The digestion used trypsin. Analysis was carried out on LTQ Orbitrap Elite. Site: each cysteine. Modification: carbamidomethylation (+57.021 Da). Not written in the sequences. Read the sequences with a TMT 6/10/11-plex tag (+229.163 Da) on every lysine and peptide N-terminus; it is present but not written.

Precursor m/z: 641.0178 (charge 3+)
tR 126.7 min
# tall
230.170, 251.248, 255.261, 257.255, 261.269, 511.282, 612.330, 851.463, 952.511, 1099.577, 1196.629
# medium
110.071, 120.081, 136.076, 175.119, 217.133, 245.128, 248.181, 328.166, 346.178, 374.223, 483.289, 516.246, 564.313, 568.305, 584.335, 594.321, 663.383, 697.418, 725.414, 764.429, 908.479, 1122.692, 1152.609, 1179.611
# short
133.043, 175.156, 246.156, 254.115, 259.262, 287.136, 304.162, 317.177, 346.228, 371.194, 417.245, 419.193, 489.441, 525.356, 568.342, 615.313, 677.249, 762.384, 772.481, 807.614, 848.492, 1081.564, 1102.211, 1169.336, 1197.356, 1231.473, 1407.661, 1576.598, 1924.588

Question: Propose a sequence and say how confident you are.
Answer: GSHTIPFTSTVFIER
Match probability: 0.99
Next best: nothing close

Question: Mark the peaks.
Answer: immonium H = 110.071, immonium F = 120.081, y1 = 175.119, int PF-CO = 217.133, intact tag = 230.170, int PF = 245.128, y2-NH3 = 287.136, y2 = 304.162, int PFT-H2O = 328.166, int PFT = 346.178, a2 = 346.228, b2 = 374.223, y3 = 417.245, a3 = 483.289, b3 = 511.282, y4 = 564.313, a4 = 584.335, b4-H2O = 594.321, b4 = 612.330, y5 = 663.383, a5 = 697.418, b5 = 725.414, y6 = 764.429, y7 = 851.463, y8 = 952.511, y9-H2O = 1081.564, y9 = 1099.577, y10-NH3 = 1179.611, y10 = 1196.629

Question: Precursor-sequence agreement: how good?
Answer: We calculate m/z 641.0175, so the error is +0.4 ppm.

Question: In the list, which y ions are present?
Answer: y1, y2, y3, y4, y5, y6, y7, y8, y9 and y10.

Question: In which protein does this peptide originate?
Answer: Probable glutamine--tRNA ligase (MGAL_10B092239B, A0A8B6FWA8), residues 618 to 632; it is shared, with other genes numbering 1.

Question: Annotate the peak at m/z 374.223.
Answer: mz=374.223; ion=b2; description=the first 2 residues (GS), charge 1+